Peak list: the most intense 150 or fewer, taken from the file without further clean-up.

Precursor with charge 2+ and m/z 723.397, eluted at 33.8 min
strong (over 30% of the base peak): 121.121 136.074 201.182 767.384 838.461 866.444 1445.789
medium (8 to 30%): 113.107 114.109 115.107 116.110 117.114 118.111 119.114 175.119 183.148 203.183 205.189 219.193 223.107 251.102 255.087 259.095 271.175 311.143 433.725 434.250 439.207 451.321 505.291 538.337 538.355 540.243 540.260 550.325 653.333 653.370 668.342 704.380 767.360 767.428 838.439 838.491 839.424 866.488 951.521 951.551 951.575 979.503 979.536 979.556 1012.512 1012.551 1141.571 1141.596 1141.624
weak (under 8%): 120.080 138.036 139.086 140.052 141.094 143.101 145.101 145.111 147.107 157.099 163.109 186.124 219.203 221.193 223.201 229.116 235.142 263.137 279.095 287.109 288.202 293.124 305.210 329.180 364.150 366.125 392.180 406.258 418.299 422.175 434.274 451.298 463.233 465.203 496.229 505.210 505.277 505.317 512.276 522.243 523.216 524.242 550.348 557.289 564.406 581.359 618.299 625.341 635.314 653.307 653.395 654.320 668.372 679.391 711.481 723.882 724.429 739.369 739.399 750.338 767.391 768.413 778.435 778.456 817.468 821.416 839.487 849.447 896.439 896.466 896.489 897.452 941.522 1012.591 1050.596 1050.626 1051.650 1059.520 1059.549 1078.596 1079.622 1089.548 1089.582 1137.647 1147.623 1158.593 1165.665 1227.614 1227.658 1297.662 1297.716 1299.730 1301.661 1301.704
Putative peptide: (+304.21)-EAYVEYVLR (almost certain)
Modified residues: an iTRAQ 8-plex tag on the N-terminus | Elemental formula: C60[13C]7H104N15[15N]O19 | Theoretical neutral mass: 1444.7869 Da | Intensity explained: 31% | Bond coverage: 8 of 8 | Precursor neutral mass: 1444.779 Da | Residues the ladder does not order: none
Marked peaks: 113.11 is reporter; 114.11 is reporter; 115.11 is reporter; 116.11 is reporter; 117.11 is reporter; 118.11 is reporter; 119.11 is reporter; 121.12 is reporter; 136.07 is immonium Y; 175.12 is y1+; 271.18 is y2-NH3+; 288.20 is y2+; 305.21 is tag ion; 406.26 is a1+; 434.25 is b1+; 505.29 is b2+; 550.33 is y4+; 679.39 is y5+; 767.43 is b4+; 778.46 is y6+; 896.47 is b5+; 941.52 is y7+; 1012.55 is y8+; 1059.55 is b6+; 1158.59 is b7+; 1445.79 is p+

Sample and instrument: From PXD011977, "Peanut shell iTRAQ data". Sample species: Arachis hypogaea. The protein sample was treated with trypsin for digestion. Recorded on TripleTOF 5600.